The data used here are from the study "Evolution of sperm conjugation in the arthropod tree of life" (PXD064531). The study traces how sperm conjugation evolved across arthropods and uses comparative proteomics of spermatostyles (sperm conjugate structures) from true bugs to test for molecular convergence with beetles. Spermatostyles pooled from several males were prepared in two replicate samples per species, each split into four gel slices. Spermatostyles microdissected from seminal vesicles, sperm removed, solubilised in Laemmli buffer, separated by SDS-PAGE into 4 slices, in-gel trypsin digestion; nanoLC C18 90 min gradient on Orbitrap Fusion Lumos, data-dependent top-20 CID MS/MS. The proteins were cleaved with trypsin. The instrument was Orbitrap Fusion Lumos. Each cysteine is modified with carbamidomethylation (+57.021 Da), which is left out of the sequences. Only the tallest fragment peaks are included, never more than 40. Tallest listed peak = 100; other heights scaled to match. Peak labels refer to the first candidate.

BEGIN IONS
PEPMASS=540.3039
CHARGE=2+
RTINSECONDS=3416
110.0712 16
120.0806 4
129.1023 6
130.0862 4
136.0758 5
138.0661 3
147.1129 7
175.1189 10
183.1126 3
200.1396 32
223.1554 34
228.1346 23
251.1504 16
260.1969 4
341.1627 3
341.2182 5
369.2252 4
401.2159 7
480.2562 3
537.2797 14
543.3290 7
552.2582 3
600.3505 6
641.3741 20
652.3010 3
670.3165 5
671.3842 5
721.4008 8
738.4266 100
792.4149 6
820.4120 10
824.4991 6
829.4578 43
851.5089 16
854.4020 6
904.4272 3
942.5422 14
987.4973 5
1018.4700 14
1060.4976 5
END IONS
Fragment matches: y1 +K = 147.1129 | y2 +L = 260.1969 | y4 +PW = 543.3290 | y5 +G = 600.3505 | y6 +A = 671.3842 | y8 +SA = 829.4578 | y9 +I = 942.5422 | b2 +HI = 251.1504 | b5 +SAA = 480.2562 | b6 +G = 537.2797 | b8 +PW = 820.4120 | y1-H2O = 129.1023 | y1-NH3 = 130.0862 | a2 = 223.1554 | a8 = 792.4149 | int GPW = 341.1627 | imm H = 110.0712
Proposed sequence: HISAAGPWLK
ID confidence: 0.99
Monoisotopic mass: 1078.5924 Da | Precursor error: +0.8 ppm | Share of listed intensity explained: 40% | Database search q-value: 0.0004 | Measured neutral mass: 1078.593 Da | Stretches of unproven order: S3-A4, P7-W8